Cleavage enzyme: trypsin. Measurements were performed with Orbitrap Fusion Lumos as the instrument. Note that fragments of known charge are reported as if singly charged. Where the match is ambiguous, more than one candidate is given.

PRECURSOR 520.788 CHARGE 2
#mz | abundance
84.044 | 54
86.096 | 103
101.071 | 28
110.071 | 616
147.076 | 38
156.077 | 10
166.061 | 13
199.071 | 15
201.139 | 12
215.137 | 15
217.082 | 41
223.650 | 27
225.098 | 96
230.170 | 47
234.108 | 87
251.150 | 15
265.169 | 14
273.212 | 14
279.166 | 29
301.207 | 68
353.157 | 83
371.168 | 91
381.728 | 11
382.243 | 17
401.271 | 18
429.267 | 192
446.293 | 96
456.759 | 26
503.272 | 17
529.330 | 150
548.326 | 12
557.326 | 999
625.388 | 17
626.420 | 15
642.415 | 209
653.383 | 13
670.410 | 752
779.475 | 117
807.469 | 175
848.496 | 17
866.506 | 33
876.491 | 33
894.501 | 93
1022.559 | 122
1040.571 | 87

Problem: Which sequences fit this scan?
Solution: (tmt)-AQQIHSQ, 0.99

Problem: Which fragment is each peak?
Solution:
84.04  immonium Q-17
86.10  immonium L/I
101.07  immonium Q
110.07  immonium H
147.08  y1
217.08  y2-17
225.10  internal HS
230.17  intact tag
234.11  y2
251.15  internal IH
273.21  a1
301.21  b1
353.16  y3-18
371.17  y3
401.27  a2
429.27  b2
529.33  a3
557.33  b3
642.42  a4
653.38  b4-17
670.41  b4
779.48  a5
807.47  b5
866.51  a6
876.49  b6-18
894.50  b6
1040.57  prec

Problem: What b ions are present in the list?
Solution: b1, b2, b3, b4, b5 and b6.